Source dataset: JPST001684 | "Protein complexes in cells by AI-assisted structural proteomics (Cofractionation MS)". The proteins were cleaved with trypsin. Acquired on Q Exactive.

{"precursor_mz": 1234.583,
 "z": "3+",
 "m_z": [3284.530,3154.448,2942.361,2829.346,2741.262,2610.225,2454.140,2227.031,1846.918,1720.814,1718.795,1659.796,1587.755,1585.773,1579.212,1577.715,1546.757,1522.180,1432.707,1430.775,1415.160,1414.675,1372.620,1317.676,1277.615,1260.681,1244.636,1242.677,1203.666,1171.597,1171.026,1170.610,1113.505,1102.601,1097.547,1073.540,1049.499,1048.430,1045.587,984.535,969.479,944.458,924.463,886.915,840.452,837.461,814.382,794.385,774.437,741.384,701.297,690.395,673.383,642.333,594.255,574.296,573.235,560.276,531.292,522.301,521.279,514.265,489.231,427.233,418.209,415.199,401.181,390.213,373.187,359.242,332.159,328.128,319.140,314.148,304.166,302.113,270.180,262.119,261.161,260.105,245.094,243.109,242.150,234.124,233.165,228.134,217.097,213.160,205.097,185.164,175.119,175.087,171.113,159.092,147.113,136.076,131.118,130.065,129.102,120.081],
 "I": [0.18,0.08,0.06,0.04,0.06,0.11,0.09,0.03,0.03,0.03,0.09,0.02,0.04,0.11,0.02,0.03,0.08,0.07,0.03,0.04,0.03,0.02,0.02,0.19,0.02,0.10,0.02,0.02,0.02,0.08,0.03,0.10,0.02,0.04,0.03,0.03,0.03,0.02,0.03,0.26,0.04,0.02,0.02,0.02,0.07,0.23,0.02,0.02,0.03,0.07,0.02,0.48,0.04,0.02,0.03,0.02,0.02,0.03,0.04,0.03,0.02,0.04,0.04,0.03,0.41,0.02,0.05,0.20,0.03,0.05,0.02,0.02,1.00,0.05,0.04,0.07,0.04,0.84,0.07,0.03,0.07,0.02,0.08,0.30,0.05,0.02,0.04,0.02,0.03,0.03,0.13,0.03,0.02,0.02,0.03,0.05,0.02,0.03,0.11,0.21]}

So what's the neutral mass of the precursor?
By the relation M = (m/z − 1.00728) × 3, M is 3700.727 Da.

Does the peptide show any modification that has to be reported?
None to report.

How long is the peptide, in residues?
Residues: 32.

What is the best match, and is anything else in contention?
NFGVIQTNSMGVIDESYKGDNDFWFFPAYALR [99%]

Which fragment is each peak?
120.081	Imm-F
136.076	Imm-Y
159.092	Imm-W
175.119	y1
185.164	int VI-CO
205.097	int FG
213.160	int VI
234.124	a2
242.150	int IQ
245.094	b2-NH3
262.119	b2
270.180	int GVI
302.113	b3-NH3
304.166	int FGV
319.140	b3
332.159	int PAY
359.242	y3
390.213	a4
401.181	b4-NH3
418.209	b4
514.265	b5-NH3
522.301	y4
531.292	b5
642.333	b6-NH3
690.395	y6
837.461	y7
944.458	b9-NH3
984.535	y8
1113.505	y18++
1170.610	y9
1171.026	y19++
1317.676	y10
1414.675	y24++
1432.707	y11
1522.180	y26++
1546.757	y12
1577.715	y27-NH3++
1587.755	b15-H2O
1718.795	y14
1720.814	y30++
2454.140	y20
2610.225	y22
2741.262	y23
2942.361	y25
3154.448	y27-NH3
3284.530	y28

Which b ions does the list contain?
b2, b3, b4 and b5.

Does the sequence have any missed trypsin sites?
1 altogether: after K18.

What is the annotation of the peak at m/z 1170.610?
The m/z 1170.610 peak is y9, meaning the last 9 residues (WFFPAYALR), charge 1+.

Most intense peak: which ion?
m/z 319.140 is assigned as b3, that is, the first 3 residues (NFG), charge 1+.